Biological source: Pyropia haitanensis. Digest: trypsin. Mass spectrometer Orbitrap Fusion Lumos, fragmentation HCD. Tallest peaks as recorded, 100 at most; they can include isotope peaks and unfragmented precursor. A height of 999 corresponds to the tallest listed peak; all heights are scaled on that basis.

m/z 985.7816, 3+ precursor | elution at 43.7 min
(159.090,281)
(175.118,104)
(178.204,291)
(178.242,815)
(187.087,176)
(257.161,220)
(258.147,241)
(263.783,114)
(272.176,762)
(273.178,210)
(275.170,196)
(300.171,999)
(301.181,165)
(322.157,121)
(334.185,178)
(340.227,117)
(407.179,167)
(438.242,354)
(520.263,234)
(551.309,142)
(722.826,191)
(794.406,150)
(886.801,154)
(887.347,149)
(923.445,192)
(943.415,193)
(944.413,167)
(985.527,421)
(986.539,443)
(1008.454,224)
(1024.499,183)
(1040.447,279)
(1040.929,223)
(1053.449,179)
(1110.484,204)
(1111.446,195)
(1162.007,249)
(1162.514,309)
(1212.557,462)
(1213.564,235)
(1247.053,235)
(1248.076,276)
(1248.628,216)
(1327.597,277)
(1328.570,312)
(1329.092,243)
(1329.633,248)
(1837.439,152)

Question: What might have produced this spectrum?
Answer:
#1 IWYGIATAHDFESHDGMTEENLYQK, 99%

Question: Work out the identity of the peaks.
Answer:
159.090: W immonium
257.161: y2-H2O
258.147: y2-NH3
272.176: a2
273.178: a2 M+1
275.170: y2
300.171: b2
438.242: y3
520.263: b4
551.309: y4
794.406: y6
923.445: y7
1024.499: y8
1040.447: y17++
1162.007: y20++
1162.514: y20++ M+1
1212.557: y10
1213.564: y10 M+1
1247.053: y22++
1327.597: y11
1328.570: y23++